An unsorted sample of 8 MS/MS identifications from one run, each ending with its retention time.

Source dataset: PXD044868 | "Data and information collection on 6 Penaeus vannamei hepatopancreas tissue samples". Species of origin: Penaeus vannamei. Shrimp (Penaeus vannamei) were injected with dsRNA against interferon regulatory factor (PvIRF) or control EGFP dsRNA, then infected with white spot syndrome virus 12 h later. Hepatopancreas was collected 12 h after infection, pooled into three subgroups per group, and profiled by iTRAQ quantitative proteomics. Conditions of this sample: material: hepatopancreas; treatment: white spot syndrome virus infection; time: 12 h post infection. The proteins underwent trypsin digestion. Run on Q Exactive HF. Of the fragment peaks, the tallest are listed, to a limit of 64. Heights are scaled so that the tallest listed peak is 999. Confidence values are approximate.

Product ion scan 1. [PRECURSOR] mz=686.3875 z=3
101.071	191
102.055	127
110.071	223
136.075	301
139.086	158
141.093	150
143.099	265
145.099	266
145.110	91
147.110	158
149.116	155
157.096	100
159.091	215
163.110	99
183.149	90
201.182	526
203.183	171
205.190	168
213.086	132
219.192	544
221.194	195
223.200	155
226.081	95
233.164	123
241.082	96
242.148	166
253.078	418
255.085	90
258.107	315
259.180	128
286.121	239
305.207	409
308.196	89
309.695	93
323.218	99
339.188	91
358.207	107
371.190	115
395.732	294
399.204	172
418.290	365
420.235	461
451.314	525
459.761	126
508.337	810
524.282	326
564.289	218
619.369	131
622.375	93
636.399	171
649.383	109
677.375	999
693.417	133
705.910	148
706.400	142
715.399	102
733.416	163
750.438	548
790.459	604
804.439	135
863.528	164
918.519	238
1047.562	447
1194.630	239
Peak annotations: 101.071 -> imm Q, 102.055 -> imm E, 371.190 -> int LQE, 420.235 -> b1, 451.314 -> y1, 508.337 -> y2, 564.289 -> b3, 619.369 -> y3-NH3, 636.399 -> y3, 649.383 -> a4, 677.375 -> b4, 733.416 -> y4-NH3, 750.438 -> y4, 790.459 -> b5, 863.528 -> y5, 918.519 -> b6, 1047.562 -> b7, 1194.630 -> b8
Best match: [iTRAQ8plex]-N[Deamidated]SGLLQEFINQGK[iTRAQ8plex]
Confidence in the match: secure, 99%
Retention time: 51.6 min

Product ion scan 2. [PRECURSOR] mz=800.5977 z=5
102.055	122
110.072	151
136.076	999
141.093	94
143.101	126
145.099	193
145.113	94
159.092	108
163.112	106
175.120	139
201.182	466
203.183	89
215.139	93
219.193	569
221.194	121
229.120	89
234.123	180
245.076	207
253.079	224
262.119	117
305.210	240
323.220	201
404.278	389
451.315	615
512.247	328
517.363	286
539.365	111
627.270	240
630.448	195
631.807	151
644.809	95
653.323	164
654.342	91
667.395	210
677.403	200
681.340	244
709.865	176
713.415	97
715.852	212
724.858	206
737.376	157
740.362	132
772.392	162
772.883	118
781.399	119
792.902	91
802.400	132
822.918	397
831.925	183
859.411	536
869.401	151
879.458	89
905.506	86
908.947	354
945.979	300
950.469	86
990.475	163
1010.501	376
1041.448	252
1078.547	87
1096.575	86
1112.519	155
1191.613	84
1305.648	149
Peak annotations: 102.055 -> imm E, 110.072 -> imm H, 136.076 -> imm Y, 175.120 -> y1, 215.139 -> int LT, 229.120 -> int ID, 245.076 -> int DE, 512.247 -> y4, 627.270 -> y5, 631.807 -> b9^2+, 681.340 -> b10^2+, 715.852 -> b11-H2O^2+, 724.858 -> b11^2+, 737.376 -> y10^2+, 740.362 -> y6, 772.392 -> b12-H2O^2+, 772.883 -> b12-NH3^2+, 781.399 -> b12^2+, 792.902 -> y11-H2O^2+, 822.918 -> b13-H2O^2+, 831.925 -> b13^2+, 859.411 -> y12^2+, 869.401 -> y7, 879.458 -> b14-H2O^2+, 908.947 -> y13^2+, 945.979 -> b15^2+, 990.475 -> y14^2+, 1010.501 -> b16^2+, 1041.448 -> y9, 1112.519 -> y16^2+
Best match: [iTRAQ8plex]-NFASAHDTNVSLTIDEYVDEK[iTRAQ8plex]GDEIDSSYR
Confidence in the match: secure, 99%
Retention time: 46.0 min

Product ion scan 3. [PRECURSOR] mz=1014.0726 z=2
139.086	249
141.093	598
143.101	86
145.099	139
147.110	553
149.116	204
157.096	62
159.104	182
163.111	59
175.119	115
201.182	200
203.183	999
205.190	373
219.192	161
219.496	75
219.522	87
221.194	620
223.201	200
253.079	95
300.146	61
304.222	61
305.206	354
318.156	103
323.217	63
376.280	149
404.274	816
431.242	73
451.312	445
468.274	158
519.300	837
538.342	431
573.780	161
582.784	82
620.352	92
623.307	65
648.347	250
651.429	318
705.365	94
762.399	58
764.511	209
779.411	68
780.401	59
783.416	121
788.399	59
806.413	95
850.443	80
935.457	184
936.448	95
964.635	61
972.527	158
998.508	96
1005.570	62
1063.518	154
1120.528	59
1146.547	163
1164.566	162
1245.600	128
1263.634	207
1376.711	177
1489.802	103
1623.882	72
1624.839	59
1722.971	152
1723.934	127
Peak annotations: 376.280 -> a1, 404.274 -> b1, 451.312 -> y1, 519.300 -> b2, 538.342 -> y2, 620.352 -> a3, 648.347 -> b3, 651.429 -> y3, 705.365 -> b4, 764.511 -> y4, 788.399 -> b5-H2O, 806.413 -> b5, 935.457 -> b6, 964.635 -> y6, 1005.570 -> precursor-NH3^2+, 1063.518 -> b7, 1146.547 -> b8-H2O, 1164.566 -> b8, 1245.600 -> b9-H2O, 1263.634 -> b9, 1376.711 -> b10, 1489.802 -> b11, 1623.882 -> y12
Best match: [iTRAQ8plex]-VDEGTEQTVILSK[iTRAQ8plex]
Confidence in the match: secure, 99%
Retention time: 36.4 min

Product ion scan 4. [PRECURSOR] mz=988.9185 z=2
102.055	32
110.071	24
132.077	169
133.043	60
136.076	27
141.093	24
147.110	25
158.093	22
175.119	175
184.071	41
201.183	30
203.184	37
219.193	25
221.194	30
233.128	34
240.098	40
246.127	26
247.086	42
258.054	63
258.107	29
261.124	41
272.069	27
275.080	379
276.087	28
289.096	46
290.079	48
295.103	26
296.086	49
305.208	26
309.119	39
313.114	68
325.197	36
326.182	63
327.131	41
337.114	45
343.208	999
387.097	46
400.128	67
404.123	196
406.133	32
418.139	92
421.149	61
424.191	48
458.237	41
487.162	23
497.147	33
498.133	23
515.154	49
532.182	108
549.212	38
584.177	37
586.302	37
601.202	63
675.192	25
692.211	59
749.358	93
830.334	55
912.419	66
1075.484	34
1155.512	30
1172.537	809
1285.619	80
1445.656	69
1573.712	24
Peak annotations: 102.055 -> imm E, 133.043 -> imm C(cam), 136.076 -> imm Y, 158.093 -> y1-NH3, 175.119 -> y1, 233.128 -> int PY-CO, 240.098 -> int EQ-H2O, 247.086 -> a2, 258.054 -> b2-NH3, 258.107 -> int EQ, 261.124 -> int PY, 272.069 -> int C[Carbamidomethyl]E-H2O, 275.080 -> b2, 289.096 -> int QC[Carbamidomethyl], 290.079 -> int C[Carbamidomethyl]E, 325.197 -> y3-H2O, 326.182 -> y3-NH3, 327.131 -> int YY, 343.208 -> y3, 387.097 -> b3-NH3, 400.128 -> int C[Carbamidomethyl]EQ-H2O, 404.123 -> b3, 418.139 -> int C[Carbamidomethyl]EQ, 458.237 -> y4, 515.154 -> b4-NH3, 532.182 -> b4, 675.192 -> b5-NH3, 692.211 -> b5, 749.358 -> y6, 830.334 -> int PYYYQD, 912.419 -> y7, 1075.484 -> y8, 1155.512 -> y9-NH3, 1172.537 -> y9, 1285.619 -> y10, 1445.656 -> y11, 1573.712 -> y12
Best match: NC[Carbamidomethyl]EQC[Carbamidomethyl]IPYYYQDPAR
Confidence in the match: secure, 99%
Retention time: 35.9 min

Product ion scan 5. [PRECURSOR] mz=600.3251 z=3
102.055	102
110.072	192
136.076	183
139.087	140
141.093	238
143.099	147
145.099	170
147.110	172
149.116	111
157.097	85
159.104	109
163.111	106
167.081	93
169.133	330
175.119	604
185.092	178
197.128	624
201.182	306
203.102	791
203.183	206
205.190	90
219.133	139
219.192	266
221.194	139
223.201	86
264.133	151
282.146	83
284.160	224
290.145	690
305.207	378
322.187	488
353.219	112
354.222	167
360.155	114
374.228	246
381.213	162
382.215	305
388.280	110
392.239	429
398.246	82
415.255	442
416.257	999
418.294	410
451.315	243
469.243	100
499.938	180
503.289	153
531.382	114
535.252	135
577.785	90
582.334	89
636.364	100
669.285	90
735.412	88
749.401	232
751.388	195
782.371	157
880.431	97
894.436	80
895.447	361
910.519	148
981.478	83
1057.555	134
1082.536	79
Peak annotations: 102.055 -> imm E, 185.092 -> y2-H2O, 203.102 -> y2, 284.160 -> y3-H2O, 392.239 -> b1, 636.364 -> b3, 749.401 -> b8^2+, 751.388 -> b4, 880.431 -> b5
Best match: [iTRAQ8plex]-SPFDEANK[iTRAQ8plex]VPS
Confidence in the match: probable, 90%
Retention time: 33.5 min

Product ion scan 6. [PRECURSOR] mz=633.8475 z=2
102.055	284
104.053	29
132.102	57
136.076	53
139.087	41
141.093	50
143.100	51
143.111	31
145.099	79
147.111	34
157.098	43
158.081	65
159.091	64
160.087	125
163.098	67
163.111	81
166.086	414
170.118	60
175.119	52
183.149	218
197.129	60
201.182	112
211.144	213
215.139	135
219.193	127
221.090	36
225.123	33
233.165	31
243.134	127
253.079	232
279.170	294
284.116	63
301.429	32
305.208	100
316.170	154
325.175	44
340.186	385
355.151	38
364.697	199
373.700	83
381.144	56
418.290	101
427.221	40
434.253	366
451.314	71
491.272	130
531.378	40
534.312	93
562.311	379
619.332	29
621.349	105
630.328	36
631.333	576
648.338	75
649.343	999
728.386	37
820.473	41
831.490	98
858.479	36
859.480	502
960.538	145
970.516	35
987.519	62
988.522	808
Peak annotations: 102.055 -> imm E, 166.086 -> y1, 183.149 -> int PL-CO, 211.144 -> int PL, 215.139 -> int LE-CO, 225.123 -> int LE-H2O, 243.134 -> int LE, 279.170 -> y2, 340.186 -> int PLE, 434.253 -> b1, 491.272 -> b2, 534.312 -> a3, 562.311 -> b3, 621.349 -> a4, 631.333 -> b4-H2O, 649.343 -> b4, 728.386 -> b5-H2O, 831.490 -> a6, 859.480 -> b6, 970.516 -> b7-H2O, 988.522 -> b7
Best match: [iTRAQ8plex]-EGASPLELF
Confidence in the match: secure, 99%
Retention time: 55.3 min

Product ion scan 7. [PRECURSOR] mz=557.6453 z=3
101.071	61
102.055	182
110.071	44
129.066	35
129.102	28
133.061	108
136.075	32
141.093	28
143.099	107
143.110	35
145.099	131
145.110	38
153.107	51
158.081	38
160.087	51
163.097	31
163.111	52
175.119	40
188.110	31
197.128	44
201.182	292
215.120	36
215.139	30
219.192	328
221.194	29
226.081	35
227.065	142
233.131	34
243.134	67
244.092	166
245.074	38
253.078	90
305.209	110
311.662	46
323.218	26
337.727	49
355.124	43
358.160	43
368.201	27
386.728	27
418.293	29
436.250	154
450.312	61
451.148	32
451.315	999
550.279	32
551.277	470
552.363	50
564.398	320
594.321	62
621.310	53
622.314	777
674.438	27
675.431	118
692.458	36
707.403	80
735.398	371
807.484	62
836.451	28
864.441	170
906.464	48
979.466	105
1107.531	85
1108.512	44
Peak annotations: 101.071 -> imm Q, 102.055 -> imm E, 215.139 -> int LE-CO, 227.065 -> int EN[Deamidated]-H2O, 243.134 -> int LE, 244.092 -> int N[Deamidated]Q, 245.074 -> int EN[Deamidated], 305.209 -> whole tag, 358.160 -> int LEN[Deamidated], 436.250 -> b1, 451.315 -> y1, 551.277 -> b2, 564.398 -> y2, 594.321 -> a3, 622.314 -> b3, 675.431 -> y3-NH3, 692.458 -> y3, 707.403 -> a4, 735.398 -> b4, 807.484 -> y4, 836.451 -> a5, 864.441 -> b5, 979.466 -> b6, 1107.531 -> b7
Best match: [iTRAQ8plex]-MDALEN[Deamidated]QLK[iTRAQ8plex]
Confidence in the match: secure, 99%
Retention time: 43.1 min

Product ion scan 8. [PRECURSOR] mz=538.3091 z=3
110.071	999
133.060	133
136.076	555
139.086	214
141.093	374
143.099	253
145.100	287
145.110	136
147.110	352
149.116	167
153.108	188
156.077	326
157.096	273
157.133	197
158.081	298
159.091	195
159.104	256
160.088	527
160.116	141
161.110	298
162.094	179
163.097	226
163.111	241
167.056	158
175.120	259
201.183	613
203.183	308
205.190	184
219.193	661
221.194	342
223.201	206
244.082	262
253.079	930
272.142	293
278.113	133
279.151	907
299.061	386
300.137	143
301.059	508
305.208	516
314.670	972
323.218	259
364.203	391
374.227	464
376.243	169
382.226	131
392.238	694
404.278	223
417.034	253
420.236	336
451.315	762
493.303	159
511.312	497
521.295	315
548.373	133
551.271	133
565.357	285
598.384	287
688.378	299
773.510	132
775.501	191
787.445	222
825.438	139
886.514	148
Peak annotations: 110.071 -> imm H, 136.076 -> imm Y, 279.151 -> b2^2+, 314.670 -> b3^2+, 364.203 -> b4^2+, 392.238 -> a1, 420.236 -> b1, 493.303 -> y9^2+, 688.378 -> y6, 787.445 -> y7, 886.514 -> y8
Best match: [iTRAQ8plex]-DHAVVVGVYRPP
Confidence in the match: secure, 98%
Retention time: 32.8 min